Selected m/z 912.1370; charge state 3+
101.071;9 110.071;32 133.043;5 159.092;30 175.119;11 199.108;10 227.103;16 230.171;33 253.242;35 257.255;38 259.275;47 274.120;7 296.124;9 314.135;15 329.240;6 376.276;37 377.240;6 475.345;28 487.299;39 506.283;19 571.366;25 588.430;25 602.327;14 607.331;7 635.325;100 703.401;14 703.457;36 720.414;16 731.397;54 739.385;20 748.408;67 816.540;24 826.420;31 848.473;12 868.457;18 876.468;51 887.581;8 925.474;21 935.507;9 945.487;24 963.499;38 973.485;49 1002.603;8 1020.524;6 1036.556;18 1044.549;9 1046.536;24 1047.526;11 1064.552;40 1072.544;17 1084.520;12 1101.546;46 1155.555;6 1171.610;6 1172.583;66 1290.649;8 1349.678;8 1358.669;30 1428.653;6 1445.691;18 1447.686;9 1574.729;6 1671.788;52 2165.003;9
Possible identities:
- [+229.1629]-VLEC[+57.0215]HGFVC[+57.0215]ASDQDALDIVK[+229.1629], 99%
Modifications: a TMT 6/10/11-plex tag on the N-terminus, carbamidomethylation on C4, carbamidomethylation on C9 and a TMT 6/10/11-plex tag on K20
Molecular formula: C113[13C]8H194N28[15N]2O37S2
Error: +0.7 ppm
Intensity explained: 28%
Backbone bonds with an ion: 14 of 19
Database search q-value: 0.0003
Taxon: Mytilus galloprovincialis
Residues the ladder does not order: L2-E3, C9-Q13
Interpreted peaks: [(376.276, "y1 +K[+229.1629]"), (475.345, "y2 +V"), (588.430, "y3 +I"), (703.457, "y4 +D"), (816.540, "y5 +L"), (887.581, "y6 +A"), (1002.603, "y7 +D"), (329.240, "b1 +[+229.1629]-V"), (571.366, "b3 +LE"), (731.397, "b4 +C[+57.0215]"), (868.457, "b5 +H"), (925.474, "b6 +G"), (1072.544, "b7 +F"), (1171.610, "b8 +V"), (703.401, "a4"), (1044.549, "a7"), (101.071, "imm. Q"), (110.071, "imm. H"), (133.043, "imm. C(cam)"), (230.171, "tag ion")]
Probable second peptide in the scan: [+229.1629]-FEEIQSTPESWAQFSHDNVVR (3+), giving y1 175.119, y4 487.299, b2 506.283, y5 602.327, b3 635.325, y6 739.385, b4 748.408, y7 826.420, b5 876.468, b6 963.499, y8 973.485, b7 1064.552, y9 1101.546, y10 1172.583, b9 1290.649, y11 1358.669, y12 1445.691, y13 1574.729, y14 1671.788

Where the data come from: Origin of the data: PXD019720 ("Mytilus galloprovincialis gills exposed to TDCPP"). Organism: Mytilus galloprovincialis. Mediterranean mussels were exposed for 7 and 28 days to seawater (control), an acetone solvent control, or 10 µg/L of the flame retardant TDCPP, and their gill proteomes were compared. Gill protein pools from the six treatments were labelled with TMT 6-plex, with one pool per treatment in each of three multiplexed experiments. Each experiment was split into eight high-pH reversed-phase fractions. Recorded for this sample: run type: fraction series; material: gills; mixed conditions: control, solvent control (acetone) and TDCPP 10 µg/L at 7 and 28 days; extract: high pH reversed-phase peptide fraction; fraction: fraction 4. The peptides come from proteins digested with trypsin. Acquired on LTQ Orbitrap Elite.